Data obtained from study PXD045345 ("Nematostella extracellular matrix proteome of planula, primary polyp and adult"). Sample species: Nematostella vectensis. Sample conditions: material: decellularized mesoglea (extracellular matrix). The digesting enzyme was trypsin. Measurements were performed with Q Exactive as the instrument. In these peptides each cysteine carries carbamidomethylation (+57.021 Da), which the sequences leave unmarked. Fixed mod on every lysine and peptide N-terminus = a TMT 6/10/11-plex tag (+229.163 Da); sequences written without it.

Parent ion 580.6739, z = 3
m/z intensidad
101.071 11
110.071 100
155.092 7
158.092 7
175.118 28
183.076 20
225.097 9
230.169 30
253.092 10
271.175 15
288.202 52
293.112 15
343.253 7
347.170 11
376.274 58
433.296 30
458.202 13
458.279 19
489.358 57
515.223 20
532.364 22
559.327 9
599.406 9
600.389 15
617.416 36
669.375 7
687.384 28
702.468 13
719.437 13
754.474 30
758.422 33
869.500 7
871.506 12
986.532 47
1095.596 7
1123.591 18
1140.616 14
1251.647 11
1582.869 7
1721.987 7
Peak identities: {"376.274": "y1", "489.358": "y2", "617.416": "y3", "754.474": "y4", "869.500": "y5", "343.253": "b1", "458.279": "b2", "559.327": "b3", "687.384": "b4", "758.422": "b5", "871.506": "b6", "986.532": "b7", "1123.591": "b8", "1251.647": "b9", "599.406": "y3-H2O", "600.389": "y3-NH3", "669.375": "b4-H2O", "1095.596": "a8", "225.097": "int(DH-CO)", "253.092": "int(DH)", "101.071": "imm Q", "110.071": "imm H", "230.169": "intact tag"}
Peptide matches:
- IDTQALDHQIK (prob. 99%)
Modifications: only the fixed ones; Mass error: +0.9 ppm; Explained intensity: 66%; Cleavages seen: 10 of 10; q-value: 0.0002; From protein: Pericentriolar material 1 protein C-terminal domain-containing protein (NEMVEDRAFT_v1g228836, A7RVK9); Precursor neutral mass: 1739.000 Da